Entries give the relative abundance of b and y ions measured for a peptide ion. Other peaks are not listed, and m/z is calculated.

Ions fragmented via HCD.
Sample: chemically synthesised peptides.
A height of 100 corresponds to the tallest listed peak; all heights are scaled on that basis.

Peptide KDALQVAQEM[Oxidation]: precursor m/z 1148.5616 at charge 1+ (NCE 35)
<pre>
x:166.053; abundance:13; label:y1,
x:244.129; abundance:32; label:b2,
x:295.096; abundance:21; label:y2,
x:315.166; abundance:28; label:b3,
x:423.154; abundance:13; label:y3,
x:428.250; abundance:16; label:b4,
x:494.192; abundance:15; label:y4,
x:556.309; abundance:53; label:b5,
x:655.377; abundance:100; label:b6,
x:721.319; abundance:6; label:y6,
x:726.414; abundance:63; label:b7,
x:834.403; abundance:2; label:y7,
x:854.473; abundance:35; label:b8,
x:983.516; abundance:24; label:b9
</pre>

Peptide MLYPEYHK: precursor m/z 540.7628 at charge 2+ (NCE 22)
<pre>
x:147.113; abundance:3; label:y1,
x:245.132; abundance:73; label:b2,
x:284.172; abundance:2; label:y2,
x:337.169; abundance:5; label:y5 2+,
x:408.195; abundance:21; label:b3,
x:418.701; abundance:46; label:y6 2+,
x:447.235; abundance:4; label:y3,
x:475.243; abundance:7; label:y7 2+,
x:576.278; abundance:2; label:y4,
x:673.330; abundance:100; label:y5,
x:836.394; abundance:89; label:y6,
x:934.413; abundance:3; label:b7,
x:949.478; abundance:16; label:y7
</pre>

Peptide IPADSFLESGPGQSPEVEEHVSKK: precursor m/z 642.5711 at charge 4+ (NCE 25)
<pre>
x:147.113; abundance:4; label:y1,
x:211.144; abundance:4; label:b2,
x:362.240; abundance:2; label:y3,
x:478.264; abundance:2; label:y8 2+,
x:517.599; abundance:100; label:y14 3+,
x:536.606; abundance:32; label:y15 3+,
x:565.616; abundance:12; label:y16 3+,
x:591.312; abundance:22; label:y10 2+,
x:631.309; abundance:37; label:b6,
x:634.828; abundance:29; label:y11 2+,
x:646.325; abundance:4; label:y18 3+,
x:698.857; abundance:9; label:y12 2+,
x:727.368; abundance:25; label:y13 2+,
x:744.393; abundance:28; label:b7,
x:775.894; abundance:96; label:y14 2+,
x:786.380; abundance:3; label:y22 3+,
x:804.405; abundance:29; label:y15 2+,
x:818.731; abundance:4; label:y23 3+,
x:847.921; abundance:37; label:y16 2+,
x:856.452; abundance:4; label:y7,
x:873.435; abundance:24; label:b8,
x:912.442; abundance:10; label:y17 2+,
x:960.467; abundance:3; label:b9,
x:1017.489; abundance:11; label:b10
</pre>

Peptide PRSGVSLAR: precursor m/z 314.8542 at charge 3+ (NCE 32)
<pre>
x:127.584; abundance:1; label:b2 2+,
x:171.100; abundance:3; label:b3 2+,
x:175.119; abundance:64; label:y1,
x:180.124; abundance:1; label:y3 2+,
x:199.611; abundance:8; label:b4 2+,
x:246.156; abundance:86; label:y2,
x:249.145; abundance:1; label:b5 2+,
x:254.161; abundance:25; label:b2,
x:292.661; abundance:1; label:b6 2+,
x:341.193; abundance:9; label:b3,
x:359.240; abundance:38; label:y3,
x:398.215; abundance:100; label:b4,
x:423.251; abundance:2; label:y8 2+,
x:446.272; abundance:75; label:y4,
x:497.283; abundance:18; label:b5,
x:545.341; abundance:1; label:y5,
x:584.315; abundance:6; label:b6,
x:602.362; abundance:1; label:y6,
x:689.394; abundance:1; label:y7
</pre>